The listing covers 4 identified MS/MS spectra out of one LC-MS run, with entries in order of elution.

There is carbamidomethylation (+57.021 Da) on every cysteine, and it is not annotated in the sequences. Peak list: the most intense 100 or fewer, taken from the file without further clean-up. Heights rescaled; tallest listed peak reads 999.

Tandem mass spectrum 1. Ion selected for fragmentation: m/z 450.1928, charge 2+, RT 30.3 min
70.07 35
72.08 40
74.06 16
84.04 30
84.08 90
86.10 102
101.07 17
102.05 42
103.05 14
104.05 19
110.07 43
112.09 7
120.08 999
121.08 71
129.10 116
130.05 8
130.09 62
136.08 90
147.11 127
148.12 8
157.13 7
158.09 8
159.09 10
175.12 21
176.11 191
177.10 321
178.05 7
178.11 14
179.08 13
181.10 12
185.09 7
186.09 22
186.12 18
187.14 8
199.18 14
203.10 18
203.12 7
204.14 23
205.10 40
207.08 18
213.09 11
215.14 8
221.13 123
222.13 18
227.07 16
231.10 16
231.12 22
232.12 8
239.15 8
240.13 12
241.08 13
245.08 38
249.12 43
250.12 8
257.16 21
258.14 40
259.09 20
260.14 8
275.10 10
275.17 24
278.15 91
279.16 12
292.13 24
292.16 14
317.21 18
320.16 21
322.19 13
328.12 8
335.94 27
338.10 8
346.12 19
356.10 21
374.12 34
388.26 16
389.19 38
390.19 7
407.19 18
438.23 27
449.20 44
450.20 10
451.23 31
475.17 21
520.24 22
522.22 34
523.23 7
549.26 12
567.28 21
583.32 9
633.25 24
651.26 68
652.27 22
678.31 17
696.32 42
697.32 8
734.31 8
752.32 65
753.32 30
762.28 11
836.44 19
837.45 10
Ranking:
#1 FTEDEMK (confidence 99%)
Mass error: -3.5 ppm; Organism: Saccharomyces cerevisiae; Residues the ladder does not order: none
Peak labels:
147.11  y1
278.15  y2
407.19  y3
522.22  y4
651.26  y5
752.32  y6
249.12  b2
129.10  y1-H2O
130.09  y1-NH3
260.14  y2-H2O
389.19  y3-H2O
633.25  y5-H2O
734.31  y6-H2O
231.12  b2-H2O
221.13  a2
203.10  internal TE-CO
213.09  internal TE-H2O
227.07  internal ED-H2O
231.10  internal TE
245.08  internal ED
346.12  internal TED
356.10  internal EDE-H2O
374.12  internal EDE
74.06  immonium T
84.04  immonium E-H2O
84.08  immonium K-NH3
102.05  immonium E
104.05  immonium M
120.08  immonium F
121.08  immonium F iso1
148.12  y1 iso1
222.13  a2 iso1
250.12  b2 iso1
279.16  y2 iso1
390.19  y3-H2O iso1
652.27  y5 iso1
753.32  y6 iso1

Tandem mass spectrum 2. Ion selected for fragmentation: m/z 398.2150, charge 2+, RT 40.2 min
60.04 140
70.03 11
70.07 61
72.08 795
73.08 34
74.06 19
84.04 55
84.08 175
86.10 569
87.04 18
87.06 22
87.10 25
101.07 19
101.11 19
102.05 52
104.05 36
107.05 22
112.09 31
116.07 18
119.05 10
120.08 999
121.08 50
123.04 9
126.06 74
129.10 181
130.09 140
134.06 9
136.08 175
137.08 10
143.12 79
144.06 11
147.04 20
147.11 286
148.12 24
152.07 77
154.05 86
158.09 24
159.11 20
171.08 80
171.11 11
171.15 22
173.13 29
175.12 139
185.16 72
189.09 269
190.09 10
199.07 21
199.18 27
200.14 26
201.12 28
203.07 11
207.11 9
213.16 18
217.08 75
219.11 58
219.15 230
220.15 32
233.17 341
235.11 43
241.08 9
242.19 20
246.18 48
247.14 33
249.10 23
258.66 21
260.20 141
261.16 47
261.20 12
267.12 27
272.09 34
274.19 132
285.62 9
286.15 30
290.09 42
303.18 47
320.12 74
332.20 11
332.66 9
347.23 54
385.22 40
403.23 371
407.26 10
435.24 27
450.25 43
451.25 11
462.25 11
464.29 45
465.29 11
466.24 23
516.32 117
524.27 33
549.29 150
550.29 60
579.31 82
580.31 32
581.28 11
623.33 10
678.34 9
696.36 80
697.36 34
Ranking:
#1 VFSDSLK (confidence 99%)
Mass error: -2.5 ppm; Organism: Saccharomyces cerevisiae; Residues the ladder does not order: V1-F2
Peak labels:
147.11  y1
260.20  y2
347.23  y3
462.25  y4
549.29  y5
247.14  b2
129.10  y1-H2O
130.09  y1-NH3
242.19  y2-H2O
678.34  y6-H2O
219.15  a2
173.13  internal SL-CO
201.12  internal SL
203.07  internal SD
207.11  internal FS-CO
235.11  internal FS
60.04  immonium S
72.08  immonium V
84.08  immonium K-NH3
86.10  immonium L/I
101.11  immonium K
120.08  immonium F
73.08  immonium V iso1
87.10  immonium L/I iso1
121.08  immonium F iso1
148.12  y1 iso1
220.15  a2 iso1
261.20  y2 iso1
550.29  y5 iso1

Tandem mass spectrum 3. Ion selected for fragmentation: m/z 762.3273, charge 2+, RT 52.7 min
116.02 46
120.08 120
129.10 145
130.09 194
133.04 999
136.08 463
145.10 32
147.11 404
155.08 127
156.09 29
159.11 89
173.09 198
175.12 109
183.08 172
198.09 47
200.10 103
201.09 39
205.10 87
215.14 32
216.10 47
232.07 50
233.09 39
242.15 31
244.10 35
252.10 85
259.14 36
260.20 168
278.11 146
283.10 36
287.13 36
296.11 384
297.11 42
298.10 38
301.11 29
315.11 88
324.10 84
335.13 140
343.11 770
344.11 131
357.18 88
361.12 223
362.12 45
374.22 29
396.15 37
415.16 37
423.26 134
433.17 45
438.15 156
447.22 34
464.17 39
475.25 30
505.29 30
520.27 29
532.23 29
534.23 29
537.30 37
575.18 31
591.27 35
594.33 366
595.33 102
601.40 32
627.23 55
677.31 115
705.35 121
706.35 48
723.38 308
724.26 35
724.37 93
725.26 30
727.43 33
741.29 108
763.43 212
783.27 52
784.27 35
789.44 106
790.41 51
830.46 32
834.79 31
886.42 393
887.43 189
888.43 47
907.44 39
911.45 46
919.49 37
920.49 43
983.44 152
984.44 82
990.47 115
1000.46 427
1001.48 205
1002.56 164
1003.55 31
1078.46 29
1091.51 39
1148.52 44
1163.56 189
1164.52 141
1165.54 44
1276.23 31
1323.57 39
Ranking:
#1 EACYNYEGNYIK (confidence 99%)
Mass error: +0.1 ppm; Residues the ladder does not order: E1-A2
Peak labels:
147.11  y1
260.20  y2
423.26  y3
537.30  y4
594.33  y5
723.38  y6
886.42  y7
1000.46  y8
1163.56  y9
1323.57  y10
201.09  b2
361.12  b3
129.10  y1-H2O
130.09  y1-NH3
520.27  y4-NH3
705.35  y6-H2O
983.44  y8-NH3
183.08  b2-H2O
343.11  b3-H2O
783.27  b6-H2O
173.09  a2
232.07  internal AC
278.11  internal YN
283.10  internal EGN-H2O
296.11  internal CY-CO
301.11  internal EGN
324.10  internal CY
335.13  internal GNY
438.15  internal CYN
464.17  internal NYEG
133.04  immonium C(cam)
136.08  immonium Y
297.11  internal CY-CO iso1
344.11  b3-H2O iso1
362.12  b3 iso1
595.33  y5 iso1
784.27  b6-H2O iso1
887.43  y7 iso1
888.43  y7 iso2
984.44  y8-NH3 iso1

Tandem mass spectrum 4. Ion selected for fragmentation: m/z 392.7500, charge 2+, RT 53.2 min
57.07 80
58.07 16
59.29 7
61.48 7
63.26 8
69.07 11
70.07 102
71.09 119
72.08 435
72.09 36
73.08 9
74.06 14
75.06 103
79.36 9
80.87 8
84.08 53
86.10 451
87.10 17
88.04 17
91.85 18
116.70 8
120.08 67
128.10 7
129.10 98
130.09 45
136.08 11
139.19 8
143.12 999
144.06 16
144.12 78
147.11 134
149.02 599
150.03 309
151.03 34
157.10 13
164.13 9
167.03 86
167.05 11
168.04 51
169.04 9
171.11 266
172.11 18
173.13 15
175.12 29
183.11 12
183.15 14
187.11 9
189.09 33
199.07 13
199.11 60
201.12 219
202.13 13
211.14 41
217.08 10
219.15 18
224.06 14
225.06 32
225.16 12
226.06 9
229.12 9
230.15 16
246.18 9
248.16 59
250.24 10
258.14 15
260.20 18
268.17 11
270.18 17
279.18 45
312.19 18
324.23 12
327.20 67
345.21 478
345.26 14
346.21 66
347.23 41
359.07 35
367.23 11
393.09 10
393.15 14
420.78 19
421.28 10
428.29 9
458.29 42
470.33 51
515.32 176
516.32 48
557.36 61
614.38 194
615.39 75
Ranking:
#1 GIVGLPTK (confidence 99%)
Mass error: +0.0 ppm; Organism: Saccharomyces cerevisiae; Residues the ladder does not order: G1-I2
Peak labels:
147.11  y1
248.16  y2
345.21  y3
458.29  y4
515.32  y5
614.38  y6
171.11  b2
270.18  b3
327.20  b4
129.10  y1-H2O
130.09  y1-NH3
230.15  y2-H2O
143.12  a2
157.10  internal VG
183.15  internal LP-CO
199.11  internal PT
211.14  internal LP
268.17  internal GLP
312.19  internal LPT
367.23  internal VGLP
70.07  immonium P
72.08  immonium V
74.06  immonium T
84.08  immonium K-NH3
86.10  immonium L/I
73.08  immonium V iso1
87.10  immonium L/I iso1
144.12  a2 iso1
172.11  b2 iso1
346.21  y3 iso1
516.32  y5 iso1

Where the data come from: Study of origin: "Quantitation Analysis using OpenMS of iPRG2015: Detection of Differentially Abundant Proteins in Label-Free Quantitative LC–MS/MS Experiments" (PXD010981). The specimen is from Saccharomyces cerevisiae. Digestion enzyme: trypsin. MS instrument: Q Exactive | fragmentation: HCD.